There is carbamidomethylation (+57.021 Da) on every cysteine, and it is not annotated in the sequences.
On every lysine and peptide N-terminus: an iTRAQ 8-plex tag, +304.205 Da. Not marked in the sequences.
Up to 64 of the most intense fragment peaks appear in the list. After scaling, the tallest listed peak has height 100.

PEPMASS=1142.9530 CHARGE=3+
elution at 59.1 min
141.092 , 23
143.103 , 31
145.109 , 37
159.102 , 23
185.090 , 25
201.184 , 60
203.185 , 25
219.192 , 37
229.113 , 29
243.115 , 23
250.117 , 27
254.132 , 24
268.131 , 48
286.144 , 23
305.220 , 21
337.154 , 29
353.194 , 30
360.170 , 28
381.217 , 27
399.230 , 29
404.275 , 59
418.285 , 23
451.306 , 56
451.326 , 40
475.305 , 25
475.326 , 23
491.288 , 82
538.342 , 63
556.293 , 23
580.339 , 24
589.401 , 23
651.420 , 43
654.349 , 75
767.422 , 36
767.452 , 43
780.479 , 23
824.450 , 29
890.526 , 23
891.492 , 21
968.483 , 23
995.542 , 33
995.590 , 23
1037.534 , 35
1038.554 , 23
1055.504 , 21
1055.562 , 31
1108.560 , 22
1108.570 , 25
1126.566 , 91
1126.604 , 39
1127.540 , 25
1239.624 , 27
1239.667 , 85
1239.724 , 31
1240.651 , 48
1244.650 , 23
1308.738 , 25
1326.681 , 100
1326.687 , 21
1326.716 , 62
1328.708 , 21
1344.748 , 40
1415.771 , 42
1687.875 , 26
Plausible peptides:
1. WYLGGSSAISPSTISSLATTFSQELSK (very strong)
Mods: only the fixed ones
Elemental formula: C140[13C]14H244N36[15N]2O49
Monoisotopic mass: 3425.8180 Da
Precursor error: +5.6 ppm
Matched intensity: 37%
Backbone bonds with an ion: 13 of 26
Neutral mass: 3425.837 Da
Stretches of unproven order: G5-S7, P11-L17, T19-Q23, E24-L25
Ions assigned:
- b8, 1126.566
- b9, 1239.667
- b1, 491.288
- b2, 654.349
- y2, 538.342
- y9-H2O, 1326.716
- b3, 767.452
- y10, 1415.771
- y1, 451.326
- y9, 1344.748
- b7-H2O, 1037.534
- b7, 1055.562
- b4, 824.450
- b8-H2O, 1108.570
- y5-H2O, 890.526
- y4, 780.479
- b10, 1326.687
- y5-NH3, 891.492

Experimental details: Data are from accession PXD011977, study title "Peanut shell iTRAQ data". Origin (species): Arachis hypogaea. Protein cleavage by trypsin. Run on TripleTOF 5600.